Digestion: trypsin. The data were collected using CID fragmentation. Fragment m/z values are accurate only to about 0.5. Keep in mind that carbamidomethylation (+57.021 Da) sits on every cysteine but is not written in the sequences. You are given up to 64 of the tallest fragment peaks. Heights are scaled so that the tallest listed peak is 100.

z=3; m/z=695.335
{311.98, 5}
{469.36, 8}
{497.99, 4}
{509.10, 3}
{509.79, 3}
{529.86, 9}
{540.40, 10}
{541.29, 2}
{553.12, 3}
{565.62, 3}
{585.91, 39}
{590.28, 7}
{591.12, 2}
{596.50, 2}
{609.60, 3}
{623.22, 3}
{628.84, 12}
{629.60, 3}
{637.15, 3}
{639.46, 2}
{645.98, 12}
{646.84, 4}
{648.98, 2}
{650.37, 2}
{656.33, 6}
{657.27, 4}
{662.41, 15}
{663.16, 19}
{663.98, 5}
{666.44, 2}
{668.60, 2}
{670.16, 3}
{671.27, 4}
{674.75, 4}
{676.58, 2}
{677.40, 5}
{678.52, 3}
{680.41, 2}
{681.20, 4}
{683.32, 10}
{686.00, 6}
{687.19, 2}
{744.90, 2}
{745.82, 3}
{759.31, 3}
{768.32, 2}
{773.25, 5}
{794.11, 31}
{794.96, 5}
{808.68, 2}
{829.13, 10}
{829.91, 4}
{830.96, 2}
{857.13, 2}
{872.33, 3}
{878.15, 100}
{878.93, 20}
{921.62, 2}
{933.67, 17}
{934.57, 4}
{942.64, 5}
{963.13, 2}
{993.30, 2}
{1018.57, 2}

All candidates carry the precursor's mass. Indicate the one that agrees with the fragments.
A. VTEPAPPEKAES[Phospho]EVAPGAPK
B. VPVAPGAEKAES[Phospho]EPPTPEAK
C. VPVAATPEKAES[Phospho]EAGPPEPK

A

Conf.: 0.99
Ions assigned: 469.36 y5, 529.86 y15(3+), 540.40 y6, 541.29 y6 M+1, 585.91 y17(3+), 628.84 y18(3+), 662.41 y19(3+), 663.16 prec-H3PO4(3+), 744.90 y15-H3PO4(2+), 759.31 b15-H3PO4(2+), 768.32 y8, 794.11 y15(2+), 829.13 y17-H3PO4(2+) or y16(2+), 878.15 y17(2+), 933.67 y18-H2O(2+), 942.64 y18(2+)